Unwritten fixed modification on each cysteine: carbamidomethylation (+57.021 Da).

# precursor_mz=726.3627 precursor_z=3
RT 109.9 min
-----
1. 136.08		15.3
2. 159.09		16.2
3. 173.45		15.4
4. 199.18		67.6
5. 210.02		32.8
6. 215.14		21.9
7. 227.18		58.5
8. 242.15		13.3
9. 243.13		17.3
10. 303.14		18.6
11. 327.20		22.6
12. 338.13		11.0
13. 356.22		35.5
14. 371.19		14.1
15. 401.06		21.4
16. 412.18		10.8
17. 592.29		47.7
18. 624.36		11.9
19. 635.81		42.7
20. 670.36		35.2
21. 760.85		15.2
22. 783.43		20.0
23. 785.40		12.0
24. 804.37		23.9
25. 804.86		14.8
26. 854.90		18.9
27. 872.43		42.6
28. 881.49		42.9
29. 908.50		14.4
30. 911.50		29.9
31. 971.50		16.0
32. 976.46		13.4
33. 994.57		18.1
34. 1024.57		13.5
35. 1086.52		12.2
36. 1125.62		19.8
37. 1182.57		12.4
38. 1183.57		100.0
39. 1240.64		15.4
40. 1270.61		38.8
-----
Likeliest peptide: LLELTSSYSPDVSDYK[Label:13C(6)15N(2)]EGR[Label:13C(6)15N(4)] (99%)
Elemental formula: C82[13C]12H147N17[15N]6O35
Error: +0.4 ppm
Intensity explained: 63%
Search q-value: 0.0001
Organism: Homo sapiens
Precursor neutral mass: 2176.066 Da
Order taken from the database: S7-Y8, Y15-K16, G18-R19
Fragment matches:
-----
1. 136.08		15.3 [imm Y]
2. 159.09		16.2 [none]
3. 173.45		15.4 [none]
4. 199.18		67.6 [a2]
5. 210.02		32.8 [none]
6. 215.14		21.9 [int LT]
7. 227.18		58.5 [b2]
8. 242.15		13.3 [y2]
9. 243.13		17.3 [int LE]
10. 303.14		18.6 [none]
11. 327.20		22.6 [none]
12. 338.13		11.0 [none]
13. 356.22		35.5 [b3]
14. 371.19		14.1 [y3]
15. 401.06		21.4 [none]
16. 412.18		10.8 [none]
17. 592.29		47.7 [y10^2]
18. 624.36		11.9 [none]
19. 635.81		42.7 [y11^2]
20. 670.36		35.2 [y5]
21. 760.85		15.2 [y13^2]
22. 783.43		20.0 [none]
23. 785.40		12.0 [y6]
24. 804.37		23.9 [y14^2]
25. 804.86		14.8 [none]
26. 854.90		18.9 [y15^2]
27. 872.43		42.6 [y7]
28. 881.49		42.9 [none]
29. 908.50		14.4 [none]
30. 911.50		29.9 [none]
31. 971.50		16.0 [y8]
32. 976.46		13.4 [none]
33. 994.57		18.1 [none]
34. 1024.57		13.5 [none]
35. 1086.52		12.2 [y9]
36. 1125.62		19.8 [none]
37. 1182.57		12.4 [none]
38. 1183.57		100.0 [y10]
39. 1240.64		15.4 [none]
40. 1270.61		38.8 [y11]
-----

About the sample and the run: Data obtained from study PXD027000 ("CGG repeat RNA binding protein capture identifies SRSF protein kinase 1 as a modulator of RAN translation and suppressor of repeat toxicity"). The material is from Homo sapiens. Experimental condition: strain: HEK293T; material: cells; extract: FLAG pull-down of PP7-tagged RNA. Proteolysis was carried out with trypsin. Instrument = Orbitrap Fusion; fragmentation = HCD.